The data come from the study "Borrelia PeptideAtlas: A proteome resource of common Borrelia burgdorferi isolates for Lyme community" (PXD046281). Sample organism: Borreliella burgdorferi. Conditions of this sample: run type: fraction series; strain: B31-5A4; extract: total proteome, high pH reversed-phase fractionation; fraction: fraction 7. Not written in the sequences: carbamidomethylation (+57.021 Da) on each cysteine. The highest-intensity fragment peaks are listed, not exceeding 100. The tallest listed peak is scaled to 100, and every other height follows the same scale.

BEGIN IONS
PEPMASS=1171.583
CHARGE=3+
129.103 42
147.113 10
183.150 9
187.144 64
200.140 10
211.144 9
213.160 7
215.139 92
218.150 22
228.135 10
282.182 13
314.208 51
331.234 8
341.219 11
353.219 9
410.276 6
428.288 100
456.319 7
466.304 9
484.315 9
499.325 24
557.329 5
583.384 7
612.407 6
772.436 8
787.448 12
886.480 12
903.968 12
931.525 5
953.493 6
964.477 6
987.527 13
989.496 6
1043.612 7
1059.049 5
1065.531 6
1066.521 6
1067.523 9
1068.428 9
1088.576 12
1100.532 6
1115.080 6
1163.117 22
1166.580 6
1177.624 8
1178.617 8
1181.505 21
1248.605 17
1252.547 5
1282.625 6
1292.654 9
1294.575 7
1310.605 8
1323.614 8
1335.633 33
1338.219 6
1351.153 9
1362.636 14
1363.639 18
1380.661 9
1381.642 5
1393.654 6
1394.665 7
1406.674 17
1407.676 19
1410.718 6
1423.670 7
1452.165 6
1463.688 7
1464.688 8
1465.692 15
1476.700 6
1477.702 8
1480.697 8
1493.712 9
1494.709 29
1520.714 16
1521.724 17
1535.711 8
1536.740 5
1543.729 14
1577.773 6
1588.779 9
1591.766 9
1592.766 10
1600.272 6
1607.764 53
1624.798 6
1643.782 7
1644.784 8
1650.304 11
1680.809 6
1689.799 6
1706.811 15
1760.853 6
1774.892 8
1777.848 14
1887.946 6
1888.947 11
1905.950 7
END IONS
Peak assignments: 147.113: y1 | 218.150: y2 | 331.234: y3 | 428.288: y4 | 499.325: y5 | 612.407: y6 | 772.436: y7 | 886.480: y8 | 987.527: y9 | 1088.576: y10 | 1248.605: y11 | 1335.633: y12 | 1406.674: y13 | 1520.714: y14 | 1706.811: y16 | 1777.848: y17 | 1067.523: y20^2 | 1282.625: y24^2 | 1351.153: y25^2 | 1465.692: y27^2 | 1543.729: y29^2 | 1600.272: y30^2 | 215.139: b2 | 314.208: b3 | 484.315: b5 | 583.384: b6 | 1177.624: b11 | 1292.654: b12 | 1494.709: b14 | 1607.764: b15 | 903.968: b17^2 | 953.493: b18^2 | 1591.766: b30^2 | 129.103: y1-H2O | 200.140: y2-H2O | 410.276: y4-H2O | 1689.799: y16-NH3 | 1760.853: y17-NH3 | 466.304: b5-H2O | 1362.636: b13-NH3 | 1476.700: b14-H2O | 1477.702: b14-NH3 | 1888.947: b18-NH3 | 187.144: a2 | 456.319: a5 | 183.150: PL-CO internal | 211.144: PL internal | 213.160: IV internal | 282.182: LAP internal | 353.219: APLA internal | 1178.617: b11 13C | 1363.639: b13-NH3 13C | 1407.676: y13 13C | 1521.724: y14 13C
Peptide call: TIVLGVNDHDIN[Deamidated]SDLKAVSNASCTTNCLAPLAK
Chance of being right: 0.60
Close rivals: TIVLGVN[Deamidated]DHDINSDLKAVSNASCTTNCLAPLAK 0.35
Precursor neutral mass: 3511.727 Da